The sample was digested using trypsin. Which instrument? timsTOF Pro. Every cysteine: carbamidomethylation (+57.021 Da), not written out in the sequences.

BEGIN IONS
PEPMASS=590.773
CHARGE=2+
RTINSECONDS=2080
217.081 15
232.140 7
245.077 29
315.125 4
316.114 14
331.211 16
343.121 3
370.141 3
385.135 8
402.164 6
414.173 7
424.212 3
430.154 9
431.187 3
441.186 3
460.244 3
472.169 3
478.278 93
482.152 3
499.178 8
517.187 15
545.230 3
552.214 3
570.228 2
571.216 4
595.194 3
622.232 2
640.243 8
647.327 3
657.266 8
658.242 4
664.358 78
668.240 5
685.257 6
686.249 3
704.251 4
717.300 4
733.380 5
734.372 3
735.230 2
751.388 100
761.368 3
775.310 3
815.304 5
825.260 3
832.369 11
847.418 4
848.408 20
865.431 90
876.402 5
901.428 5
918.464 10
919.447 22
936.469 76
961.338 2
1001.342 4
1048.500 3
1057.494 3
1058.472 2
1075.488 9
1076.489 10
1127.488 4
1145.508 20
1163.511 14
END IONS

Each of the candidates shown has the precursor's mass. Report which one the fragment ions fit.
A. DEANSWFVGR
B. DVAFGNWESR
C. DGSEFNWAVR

Answer A: DEANSWFVGR.

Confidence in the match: firm
What each peak is: a2 at 217.081; y2 at 232.140; b2 at 245.077; b3 at 316.114; y3 at 331.211; a4 at 402.164; y7-H2O^2 at 424.212; b4 at 430.154; y4 at 478.278; b5-H2O at 499.178; b5 at 517.187; y5-NH3 at 647.327; y5 at 664.358; b6-H2O at 685.257; y6-H2O at 733.380; y6 at 751.388; y7-H2O at 847.418; y7-NH3 at 848.408; y7 at 865.431; y8-H2O at 918.464; y8-NH3 at 919.447; y8 at 936.469